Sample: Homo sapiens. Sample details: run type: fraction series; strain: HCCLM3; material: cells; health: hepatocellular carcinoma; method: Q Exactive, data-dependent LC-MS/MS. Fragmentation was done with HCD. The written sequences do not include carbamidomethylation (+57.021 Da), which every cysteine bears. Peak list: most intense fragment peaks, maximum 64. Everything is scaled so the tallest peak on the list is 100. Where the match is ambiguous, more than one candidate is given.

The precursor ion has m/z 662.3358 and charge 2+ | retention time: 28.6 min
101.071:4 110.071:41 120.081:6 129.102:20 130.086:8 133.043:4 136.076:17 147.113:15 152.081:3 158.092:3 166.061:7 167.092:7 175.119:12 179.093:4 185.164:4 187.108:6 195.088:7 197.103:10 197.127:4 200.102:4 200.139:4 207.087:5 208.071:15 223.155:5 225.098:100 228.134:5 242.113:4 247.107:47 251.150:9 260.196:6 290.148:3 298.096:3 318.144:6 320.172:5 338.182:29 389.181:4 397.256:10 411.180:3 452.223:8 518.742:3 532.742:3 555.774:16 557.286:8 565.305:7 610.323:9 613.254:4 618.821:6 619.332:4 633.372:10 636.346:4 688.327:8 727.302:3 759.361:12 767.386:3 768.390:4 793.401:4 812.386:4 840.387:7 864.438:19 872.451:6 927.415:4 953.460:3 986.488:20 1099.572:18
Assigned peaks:
* 147.11 = y1
* 260.20 = y2
* 397.26 = y3
* 557.29 = y4
* 688.33 = y5
* 759.36 = y6
* 872.45 = y7
* 986.49 = y8
* 1099.57 = y9
* 618.82 = y10++
* 225.10 = b2
* 338.18 = b3
* 452.22 = b4
* 565.31 = b5
* 636.35 = b6
* 767.39 = b7
* 927.42 = b8
* 532.74 = b9++
* 129.10 = y1-H2O
* 130.09 = y1-NH3
* 207.09 = b2-H2O
* 320.17 = b3-H2O
* 197.10 = a2
* 200.14 = int(LN-CO)
* 223.16 = int(HL-CO)
* 228.13 = int(LN)
* 251.15 = int(HL)
* 298.10 = int(CH)
* 411.18 = int(CHL)
* 110.07 = immonium H
* 133.04 = immonium C(cam)
Potential peptides:
  SHLNLAMCHLK - 0.99
Calculated monoisotopic mass: 1322.6587 Da
Share of listed intensity explained: 60%
Bond coverage: 10 of 10
From protein: Peptidyl-prolyl cis-trans isomerase FKBP4 (FKBP4, Q02790)
Measured neutral mass: 1322.657 Da